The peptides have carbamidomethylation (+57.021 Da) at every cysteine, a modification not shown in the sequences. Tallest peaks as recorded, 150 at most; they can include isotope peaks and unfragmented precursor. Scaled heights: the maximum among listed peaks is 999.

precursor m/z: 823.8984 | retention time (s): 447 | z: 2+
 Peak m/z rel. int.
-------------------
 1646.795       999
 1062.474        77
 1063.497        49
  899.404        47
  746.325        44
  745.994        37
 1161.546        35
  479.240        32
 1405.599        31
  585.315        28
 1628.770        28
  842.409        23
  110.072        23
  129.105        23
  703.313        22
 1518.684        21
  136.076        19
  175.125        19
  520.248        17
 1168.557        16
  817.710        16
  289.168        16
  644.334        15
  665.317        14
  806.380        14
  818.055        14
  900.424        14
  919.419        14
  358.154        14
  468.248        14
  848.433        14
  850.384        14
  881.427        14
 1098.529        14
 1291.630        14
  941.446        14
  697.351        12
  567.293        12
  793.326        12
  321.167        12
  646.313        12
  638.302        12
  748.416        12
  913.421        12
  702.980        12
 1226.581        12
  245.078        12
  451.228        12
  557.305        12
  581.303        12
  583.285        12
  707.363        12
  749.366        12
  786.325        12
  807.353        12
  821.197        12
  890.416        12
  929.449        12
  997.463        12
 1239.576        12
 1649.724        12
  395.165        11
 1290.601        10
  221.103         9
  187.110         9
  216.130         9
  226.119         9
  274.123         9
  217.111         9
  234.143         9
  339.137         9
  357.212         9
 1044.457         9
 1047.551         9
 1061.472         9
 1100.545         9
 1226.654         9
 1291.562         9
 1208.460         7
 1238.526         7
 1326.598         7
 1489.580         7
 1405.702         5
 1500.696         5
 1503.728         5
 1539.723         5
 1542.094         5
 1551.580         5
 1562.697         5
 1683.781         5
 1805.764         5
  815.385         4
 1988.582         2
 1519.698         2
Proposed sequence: KLDEVYGSFEASSSK
Match confidence: confident
Modifications: none | Chemical formula: C72H111N17O27 | Calculated mass: 1645.7835 Da | Share of listed intensity explained: 19% | Bonds covered: 12 of 14 | Measured neutral mass: 1645.782 Da
What each peak is: Imm-Y at 136.08, y2-H2O at 216.13, y2 at 234.14, b3 at 357.21, b4-H2O at 468.25, y5 at 479.24, b9++ at 520.25, b5 at 585.32, y13++ at 703.31, precursor-NH3++ at 815.39, y9 at 899.40, y10-H2O at 1044.46, y10 at 1062.47, y11 at 1161.55, b10 at 1168.56, b11 at 1239.58, y12 at 1290.60, b12 at 1326.60, y13 at 1405.60, b14 at 1500.70, y14 at 1518.68, y14 13C at 1519.70

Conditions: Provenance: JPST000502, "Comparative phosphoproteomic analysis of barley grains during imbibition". The sample: organism: Hordeum vulgare; strain: Golden Promise; material: embryo; extract: phosphopeptide enrichment (HAMMOC, titania). The protease used was trypsin. Run on TripleTOF 5600.